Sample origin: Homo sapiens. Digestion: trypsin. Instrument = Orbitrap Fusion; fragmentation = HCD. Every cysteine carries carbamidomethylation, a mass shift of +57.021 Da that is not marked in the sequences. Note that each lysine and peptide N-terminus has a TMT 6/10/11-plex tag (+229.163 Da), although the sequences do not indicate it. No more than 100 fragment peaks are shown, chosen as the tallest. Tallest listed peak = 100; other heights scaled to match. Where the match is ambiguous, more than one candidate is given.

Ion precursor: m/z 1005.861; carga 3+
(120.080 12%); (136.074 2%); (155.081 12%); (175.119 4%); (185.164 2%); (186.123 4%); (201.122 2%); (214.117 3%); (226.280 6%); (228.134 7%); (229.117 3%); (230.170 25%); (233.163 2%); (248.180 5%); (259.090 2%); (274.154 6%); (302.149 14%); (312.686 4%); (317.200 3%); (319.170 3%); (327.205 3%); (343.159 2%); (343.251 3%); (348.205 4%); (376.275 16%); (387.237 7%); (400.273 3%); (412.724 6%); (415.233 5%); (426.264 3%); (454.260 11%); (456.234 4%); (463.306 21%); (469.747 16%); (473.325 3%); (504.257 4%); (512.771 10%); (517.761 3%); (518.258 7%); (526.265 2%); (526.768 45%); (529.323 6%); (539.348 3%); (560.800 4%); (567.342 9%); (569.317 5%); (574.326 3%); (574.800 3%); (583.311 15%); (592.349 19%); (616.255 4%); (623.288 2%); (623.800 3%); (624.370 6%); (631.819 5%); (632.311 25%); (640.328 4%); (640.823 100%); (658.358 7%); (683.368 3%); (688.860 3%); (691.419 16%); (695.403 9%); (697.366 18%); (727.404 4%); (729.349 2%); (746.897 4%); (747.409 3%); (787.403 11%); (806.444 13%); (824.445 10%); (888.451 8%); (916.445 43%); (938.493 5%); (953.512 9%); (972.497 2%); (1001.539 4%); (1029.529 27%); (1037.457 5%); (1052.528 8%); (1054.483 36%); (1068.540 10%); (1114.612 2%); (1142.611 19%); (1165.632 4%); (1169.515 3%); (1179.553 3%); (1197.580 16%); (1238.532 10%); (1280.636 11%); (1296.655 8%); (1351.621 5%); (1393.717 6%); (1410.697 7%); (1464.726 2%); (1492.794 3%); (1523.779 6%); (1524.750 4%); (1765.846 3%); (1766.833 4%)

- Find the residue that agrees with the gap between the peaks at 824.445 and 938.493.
  The gap equals 114.048 and corresponds to asparagine (N), which has a residue mass of 114.043.

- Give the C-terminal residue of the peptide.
  It is lysine (K).

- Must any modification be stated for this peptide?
  None to report.

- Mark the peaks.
  y1 = 376.275, y2 = 463.306, y3 = 592.349, y4 = 691.419, y5 = 806.444, y6 = 953.512, y7 = 1068.540, y8 = 1197.580, y9 = 1296.655, y10 = 1410.697, y11 = 1523.779, b1 = 317.200, b2 = 454.260, b3 = 567.342, b4 = 624.370, b4^2 = 312.686, b5 = 695.403, b5^2 = 348.205, b6 = 824.445, b6^2 = 412.724, b7 = 938.493, b7^2 = 469.747, b8 = 1052.528, b8^2 = 526.768, b9^2 = 583.311, b10 = 1280.636, b10^2 = 640.823, b11 = 1393.717, b11^2 = 697.366, b12 = 1492.794, b12^2 = 746.897, y7-17^2 = 526.265, b8-18^2 = 517.761, b8-17^2 = 518.258, b9-17^2 = 574.800, b10-18^2 = 631.819, b10-17^2 = 632.311, a2 = 426.264, a3 = 539.348, NV-28 internal = 186.123, ID-28 internal = 201.122, NV internal = 214.117, NI internal = 228.134, ID internal = 229.117, VLN internal = 327.205, NID internal = 343.159, F immonium = 120.080, whole tag = 230.170

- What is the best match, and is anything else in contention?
  SHLGAENNIDLVLNVEDFDVESK
Estimated confidence: 99%

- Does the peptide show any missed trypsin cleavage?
  There are none.